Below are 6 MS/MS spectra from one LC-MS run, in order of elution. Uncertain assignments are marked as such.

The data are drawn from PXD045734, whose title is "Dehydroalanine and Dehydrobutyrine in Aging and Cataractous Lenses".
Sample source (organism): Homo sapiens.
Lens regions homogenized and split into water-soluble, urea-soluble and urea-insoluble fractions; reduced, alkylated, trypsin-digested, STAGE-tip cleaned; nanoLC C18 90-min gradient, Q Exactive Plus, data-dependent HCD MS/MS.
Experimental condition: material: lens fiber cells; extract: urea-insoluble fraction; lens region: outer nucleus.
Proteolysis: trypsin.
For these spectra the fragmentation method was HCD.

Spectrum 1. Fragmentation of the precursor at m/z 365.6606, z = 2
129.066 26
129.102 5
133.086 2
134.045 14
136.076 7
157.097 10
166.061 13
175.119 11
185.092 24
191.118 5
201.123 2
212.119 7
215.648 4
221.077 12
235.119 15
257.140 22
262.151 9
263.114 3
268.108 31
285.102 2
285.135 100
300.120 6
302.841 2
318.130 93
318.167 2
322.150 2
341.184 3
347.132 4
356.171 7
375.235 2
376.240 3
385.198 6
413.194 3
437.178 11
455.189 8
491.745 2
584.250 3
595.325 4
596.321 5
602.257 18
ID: GAFHPSN[Deamidated], firm, 99%
Residues the ladder does not order: G1-A2
Fragment matches: {"129.066": "b2", "134.045": "y1", "221.077": "y2", "300.120": "y3-H2O", "318.130": "y3", "322.150": "internal-HPS", "356.171": "internal-AFH", "385.198": "a4", "413.194": "b4", "437.178": "y4-H2O", "455.189": "y4", "584.250": "y5-H2O", "602.257": "y5"}

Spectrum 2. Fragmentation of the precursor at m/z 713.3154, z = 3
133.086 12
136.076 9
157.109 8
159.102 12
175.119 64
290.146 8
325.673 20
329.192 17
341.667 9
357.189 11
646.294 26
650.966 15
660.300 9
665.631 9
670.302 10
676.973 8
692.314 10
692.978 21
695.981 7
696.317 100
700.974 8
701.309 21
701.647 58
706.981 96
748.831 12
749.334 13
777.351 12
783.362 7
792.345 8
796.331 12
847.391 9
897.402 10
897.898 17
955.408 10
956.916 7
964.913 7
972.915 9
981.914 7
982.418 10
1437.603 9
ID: none found

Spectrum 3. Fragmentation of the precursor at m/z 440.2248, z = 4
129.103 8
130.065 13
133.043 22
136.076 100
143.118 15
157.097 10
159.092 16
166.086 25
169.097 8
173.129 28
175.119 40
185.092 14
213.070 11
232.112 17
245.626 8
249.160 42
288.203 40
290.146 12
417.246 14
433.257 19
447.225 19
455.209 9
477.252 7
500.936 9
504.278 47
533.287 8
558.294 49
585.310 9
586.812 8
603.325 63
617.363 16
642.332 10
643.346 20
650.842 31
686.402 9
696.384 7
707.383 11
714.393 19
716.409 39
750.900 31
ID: C[Carbamidomethyl]PSIQDRFHLSEIR, firm, 99%
Termini: one end was not made by the enzyme | Residues the ladder does not order: D6-H9
Fragment matches: {"133.043": "a1", "175.119": "y1", "288.203": "y2", "417.246": "y3", "500.936": "y12+++", "504.278": "y4", "533.287": "y13+++", "586.812": "y9++", "617.363": "y5", "642.332": "y10-NH3++", "650.842": "y10++", "707.383": "y11++", "750.900": "y12++"}

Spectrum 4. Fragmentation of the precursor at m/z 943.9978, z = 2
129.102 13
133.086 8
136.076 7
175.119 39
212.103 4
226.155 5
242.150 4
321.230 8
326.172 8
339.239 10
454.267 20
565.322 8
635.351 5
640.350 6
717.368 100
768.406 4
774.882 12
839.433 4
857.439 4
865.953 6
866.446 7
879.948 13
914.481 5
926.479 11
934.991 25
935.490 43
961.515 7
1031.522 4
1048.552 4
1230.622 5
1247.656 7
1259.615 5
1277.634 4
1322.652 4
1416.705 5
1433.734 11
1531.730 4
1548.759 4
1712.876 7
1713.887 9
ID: KPIDWGAASPAVQ[Deamidated]SFRR, good, 95%
Residues the ladder does not order: G6-A7, P10-Q13, S14-R16
Fragment matches: {"175.119": "y1", "226.155": "b2", "321.230": "b3-H2O", "326.172": "internal-PID", "339.239": "b3", "454.267": "b4", "565.322": "y4", "640.350": "b5", "717.368": "y13++", "768.406": "b7", "774.882": "y14++", "839.433": "b8", "879.948": "y16++", "926.479": "b9", "934.991": "prec-H2O++", "935.490": "prec-NH3++", "961.515": "y8", "1031.522": "y9-NH3", "1048.552": "y9", "1230.622": "y12-NH3", "1247.656": "y12", "1416.705": "y13-NH3", "1433.734": "y13", "1531.730": "y14-NH3", "1548.759": "y14", "1712.876": "b16", "1713.887": "b16 13C"}

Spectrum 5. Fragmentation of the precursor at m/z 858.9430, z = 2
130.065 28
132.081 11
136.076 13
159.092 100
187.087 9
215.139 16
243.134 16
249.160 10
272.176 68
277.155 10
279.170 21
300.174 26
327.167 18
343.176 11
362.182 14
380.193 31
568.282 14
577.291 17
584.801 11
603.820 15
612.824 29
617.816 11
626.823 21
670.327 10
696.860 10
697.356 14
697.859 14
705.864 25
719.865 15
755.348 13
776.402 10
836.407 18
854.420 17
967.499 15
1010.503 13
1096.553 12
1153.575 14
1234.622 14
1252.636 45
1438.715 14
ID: EIHSC[Carbamidomethyl]KVLEGVWIF, firm, 99%
Termini: one end was not made by the enzyme | Residues the ladder does not order: E1-I2, S4-K6
Fragment matches: {"159.092": "Imm-W", "215.139": "a2", "243.134": "b2", "272.176": "internal-WI-CO", "279.170": "y2", "300.174": "internal-WI", "343.176": "internal-GVW", "362.182": "b3-H2O", "380.193": "b3", "568.282": "b10-H2O++", "577.291": "b10++", "617.816": "b11-H2O++", "626.823": "b11++", "719.865": "b12++", "755.348": "b6", "776.402": "b13++", "836.407": "b7-H2O", "854.420": "b7", "967.499": "b8", "1096.553": "b9", "1153.575": "b10", "1234.622": "b11-H2O", "1252.636": "b11", "1438.715": "b12"}

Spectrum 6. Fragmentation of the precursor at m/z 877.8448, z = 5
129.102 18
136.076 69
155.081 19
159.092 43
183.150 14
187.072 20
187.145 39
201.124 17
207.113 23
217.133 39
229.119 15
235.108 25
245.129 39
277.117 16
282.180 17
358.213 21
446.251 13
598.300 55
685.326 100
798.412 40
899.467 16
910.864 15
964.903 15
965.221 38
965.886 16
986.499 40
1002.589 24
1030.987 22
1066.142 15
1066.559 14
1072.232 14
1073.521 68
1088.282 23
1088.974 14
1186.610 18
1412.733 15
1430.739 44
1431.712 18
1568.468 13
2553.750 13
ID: TLGPFYPSRLFDQFFGEGLFEYDLLPFLSSTISPYYR as its M+2 isotope, tentative, 45%; TLGPFYPSRLFDQ[Deamidated]FFGEGLFEYDLLPFLSSTISPYYR as its M+1 isotope, speculative, 15%; another sequence or form, tentative, 40%
Deamidation and a 13C precursor both add about 1 Da.
Fragment matches, taking the likeliest candidate: {"136.076": "Imm-Y", "155.081": "internal-GP", "187.072": "internal-GE", "187.145": "a2", "201.124": "internal-LS", "217.133": "internal-PF-CO", "229.119": "internal-DL", "245.129": "internal-PF", "277.117": "internal-FE", "358.213": "internal-LPF", "598.300": "y4", "685.326": "y5", "798.412": "y6", "899.467": "y7", "986.499": "y8", "1073.521": "y9", "1186.610": "y10", "1412.733": "y12-H2O", "1430.739": "y12"}